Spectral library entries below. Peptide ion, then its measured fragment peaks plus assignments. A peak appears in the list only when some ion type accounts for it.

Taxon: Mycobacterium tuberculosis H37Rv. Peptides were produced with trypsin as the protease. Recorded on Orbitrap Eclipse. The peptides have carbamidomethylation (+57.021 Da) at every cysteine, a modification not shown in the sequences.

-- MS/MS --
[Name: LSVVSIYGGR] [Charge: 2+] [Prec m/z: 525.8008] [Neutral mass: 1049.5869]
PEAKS
136.076;14 = imm. Y / 158.092;4 = y1-NH3
171.149;7 = internal VV-CO / 173.128;12 = a2
175.119;15 = y1 / 183.112;5 = b2-H2O
187.108;5 = internal SV / 199.144;4 = internal VV
201.123;17 = b2 / 282.182;35 = b3-H2O
286.178;5 = internal SVV / 289.163;7 = y3
435.197;4 = y4-NH3 / 452.226;23 = y4
565.309;20 = y5 / 652.342;100 = y6
751.410;73 = y7 / 850.477;31 = y8
937.507;23 = y9
Chance of being right: 0.99